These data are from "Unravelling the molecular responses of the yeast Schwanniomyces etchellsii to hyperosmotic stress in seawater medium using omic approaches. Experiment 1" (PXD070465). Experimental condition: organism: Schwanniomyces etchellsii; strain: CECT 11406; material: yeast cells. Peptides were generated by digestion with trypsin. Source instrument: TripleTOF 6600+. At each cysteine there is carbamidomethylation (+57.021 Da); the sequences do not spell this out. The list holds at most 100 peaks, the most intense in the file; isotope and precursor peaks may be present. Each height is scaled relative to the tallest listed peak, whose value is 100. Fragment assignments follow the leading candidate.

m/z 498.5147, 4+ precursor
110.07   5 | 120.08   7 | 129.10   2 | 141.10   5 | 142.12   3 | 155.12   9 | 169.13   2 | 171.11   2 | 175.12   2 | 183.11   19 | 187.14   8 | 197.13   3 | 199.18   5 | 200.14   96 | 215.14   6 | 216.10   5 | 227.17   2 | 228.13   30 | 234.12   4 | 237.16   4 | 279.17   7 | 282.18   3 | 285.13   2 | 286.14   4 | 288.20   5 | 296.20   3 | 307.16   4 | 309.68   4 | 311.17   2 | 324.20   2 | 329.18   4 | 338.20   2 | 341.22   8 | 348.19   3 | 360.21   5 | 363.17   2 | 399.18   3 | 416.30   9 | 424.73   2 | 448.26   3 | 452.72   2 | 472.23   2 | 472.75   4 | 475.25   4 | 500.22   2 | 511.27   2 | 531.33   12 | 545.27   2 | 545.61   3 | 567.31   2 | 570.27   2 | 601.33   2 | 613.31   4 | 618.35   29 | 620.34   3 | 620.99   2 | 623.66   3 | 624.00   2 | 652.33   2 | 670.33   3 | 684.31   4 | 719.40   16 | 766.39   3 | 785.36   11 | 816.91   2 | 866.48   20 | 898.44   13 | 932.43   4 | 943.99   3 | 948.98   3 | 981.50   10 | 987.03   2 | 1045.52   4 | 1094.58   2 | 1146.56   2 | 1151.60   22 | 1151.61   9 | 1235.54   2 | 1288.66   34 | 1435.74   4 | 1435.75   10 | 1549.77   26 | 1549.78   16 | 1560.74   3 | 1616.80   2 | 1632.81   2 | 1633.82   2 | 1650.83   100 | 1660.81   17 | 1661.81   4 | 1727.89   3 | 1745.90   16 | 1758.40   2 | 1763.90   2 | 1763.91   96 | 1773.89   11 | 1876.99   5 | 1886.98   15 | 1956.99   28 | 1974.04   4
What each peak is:
H immonium 110.07
F immonium 120.08
y1 175.12
a2 200.14
int(TN) 216.10
b2 228.13
int(FH) 285.13
y2 288.20
y5++ 309.68
b3-NH3 324.20
b3 341.22
y6++ 360.21
int(TNF) 363.17
int(NFH) 399.18
y3 416.30
y7-H2O++ 424.73
int(TNFH) 500.22
y4 531.33
y10-H2O++ 567.31
y5-NH3 601.33
y5 618.35
y6 719.40
y13-H2O++ 766.39
y14-H2O++ 816.91
y7 866.48
y8 981.50
y9 1094.58
y10 1151.60
y11 1288.66
y12 1435.74
y13 1549.78
y14-H2O 1632.81
y14-H2O 13C 1633.82
y14 1650.83
y15-H2O 1745.90
y15 1763.91
y16 1876.99
Peptide: NLLTNFHGLDFTSDKLR
Est. probability: 50%
Alternative assignments: NLLTNFHGIDFTSDKLR (confidence 50%)
These differ only by I and L, which have the same mass.
Observed mass: 1990.030 Da